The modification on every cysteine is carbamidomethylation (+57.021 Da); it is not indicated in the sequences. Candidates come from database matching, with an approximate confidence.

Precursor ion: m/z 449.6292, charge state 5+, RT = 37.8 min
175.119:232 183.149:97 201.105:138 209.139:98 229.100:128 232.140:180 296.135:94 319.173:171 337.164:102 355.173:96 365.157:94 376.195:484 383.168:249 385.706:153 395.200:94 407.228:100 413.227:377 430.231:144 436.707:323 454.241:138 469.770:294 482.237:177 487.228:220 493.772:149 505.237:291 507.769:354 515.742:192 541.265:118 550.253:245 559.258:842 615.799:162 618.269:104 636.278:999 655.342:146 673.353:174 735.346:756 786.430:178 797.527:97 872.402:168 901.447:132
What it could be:
1. KSVDKDPMLLSGTHVMEGSGR, 0.99
Modifications: none; Chemical formula: C93H158N28O32S2; Monoisotopic mass: 2243.1038 Da; Matched intensity: 76%; Bond coverage: 16 of 20; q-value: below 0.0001; Protein match: Plasma membrane calcium-transporting ATPase 2 (Atp2b2, Q9R0K7); Taxon: Mus musculus; Observed mass: 2243.110 Da
Explained peaks: 175.12 = y1 | 201.11 = int(PM-CO) | 229.10 = int(PM) | 232.14 = y2 | 296.14 = int(GTH) | 319.17 = y3 | 376.20 = y4 | 383.17 = int(SGTH) | 385.71 = b7^2 | 430.23 = b4 | 436.71 = y8^2 | 487.23 = y9^2 | 505.24 = y5 | 507.77 = b9^2 | 515.74 = y10^2 | 550.25 = y11-H2O^2 | 559.26 = y11^2 | 615.80 = y12^2 | 618.27 = y6-H2O | 636.28 = y6 | 655.34 = b6-H2O | 673.35 = b6 | 735.35 = y7 | 872.40 = y8 | 901.45 = b8

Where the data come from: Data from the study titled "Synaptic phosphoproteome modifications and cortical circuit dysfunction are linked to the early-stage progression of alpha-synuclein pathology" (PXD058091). Organism(s): Mus musculus. Digestion was done with trypsin. Peptides were fragmented with HCD and the spectra were recorded on Orbitrap Fusion Lumos.